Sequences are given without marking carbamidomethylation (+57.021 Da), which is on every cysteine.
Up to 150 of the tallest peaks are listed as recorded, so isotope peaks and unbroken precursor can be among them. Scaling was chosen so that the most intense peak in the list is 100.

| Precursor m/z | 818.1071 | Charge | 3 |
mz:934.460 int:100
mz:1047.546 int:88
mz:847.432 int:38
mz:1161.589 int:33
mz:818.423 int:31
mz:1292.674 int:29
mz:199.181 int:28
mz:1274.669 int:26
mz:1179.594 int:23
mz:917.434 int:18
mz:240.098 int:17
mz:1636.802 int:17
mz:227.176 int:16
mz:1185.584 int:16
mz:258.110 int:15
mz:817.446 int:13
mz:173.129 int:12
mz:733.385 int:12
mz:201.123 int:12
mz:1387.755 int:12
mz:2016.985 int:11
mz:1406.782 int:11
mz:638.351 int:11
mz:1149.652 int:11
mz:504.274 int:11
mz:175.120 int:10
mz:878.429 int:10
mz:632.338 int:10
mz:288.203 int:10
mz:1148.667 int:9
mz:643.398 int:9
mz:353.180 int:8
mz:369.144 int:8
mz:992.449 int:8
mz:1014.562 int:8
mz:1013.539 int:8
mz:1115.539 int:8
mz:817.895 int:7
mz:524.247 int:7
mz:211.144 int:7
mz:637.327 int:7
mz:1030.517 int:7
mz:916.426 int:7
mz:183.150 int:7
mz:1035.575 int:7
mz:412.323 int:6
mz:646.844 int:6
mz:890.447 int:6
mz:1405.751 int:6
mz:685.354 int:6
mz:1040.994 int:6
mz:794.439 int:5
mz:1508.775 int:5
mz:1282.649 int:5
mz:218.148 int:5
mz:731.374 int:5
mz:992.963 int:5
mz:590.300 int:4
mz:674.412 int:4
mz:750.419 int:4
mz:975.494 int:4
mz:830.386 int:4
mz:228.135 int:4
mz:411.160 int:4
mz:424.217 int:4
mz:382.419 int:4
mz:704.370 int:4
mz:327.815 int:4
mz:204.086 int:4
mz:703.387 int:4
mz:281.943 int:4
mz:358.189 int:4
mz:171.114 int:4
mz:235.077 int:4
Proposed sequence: EQLATLIHSADLILSNTQSEIR
Est. probability: 99%
PTMs: none
Molecular formula: C105H178N30O37
Monoisotopic mass: 2451.2969 Da
Explained intensity: 65%
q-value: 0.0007
Source protein: Apolipoprotein B-100 (apoba, A0A8N7T7N7)
Residues: 3581-3602
Taxon: Danio rerio
Order taken from the database: E1-Q2, L3-D11, S19-E20
Annotated peaks: 175.120 is y1 | 288.203 is y2 | 504.274 is y4 | 632.338 is y5 | 733.385 is y6 | 847.432 is y7 | 424.217 is y7 2+ | 934.460 is y8 | 1047.546 is y9 | 258.110 is b2 | 1179.594 is b11 | 590.300 is b11 2+ | 1292.674 is b12 | 646.844 is b12 2+ | 1405.751 is b13 | 703.387 is b13 2+ | 358.189 is y6-H2O 2+ | 830.386 is y7-NH3 | 917.434 is y8-NH3 | 1030.517 is y9-NH3 | 240.098 is b2-H2O | 353.180 is b3-H2O | 638.351 is b6-H2O | 1161.589 is b11-H2O | 1274.669 is b12-H2O | 1387.755 is b13-H2O | 794.439 is b15-H2O 2+ | 173.129 is int. LS-CO | 199.181 is int. LI-CO | 201.123 is int. LS | 227.176 is int. LI | 411.160 is int. HSAD

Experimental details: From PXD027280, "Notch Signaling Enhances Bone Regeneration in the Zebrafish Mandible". Sample organism: Danio rerio. Sample details: material: regenerating mandible tissue. Protease used: trypsin. Spectra from Q Exactive HF. Charge deconvolution was applied to those fragments whose charge was readable.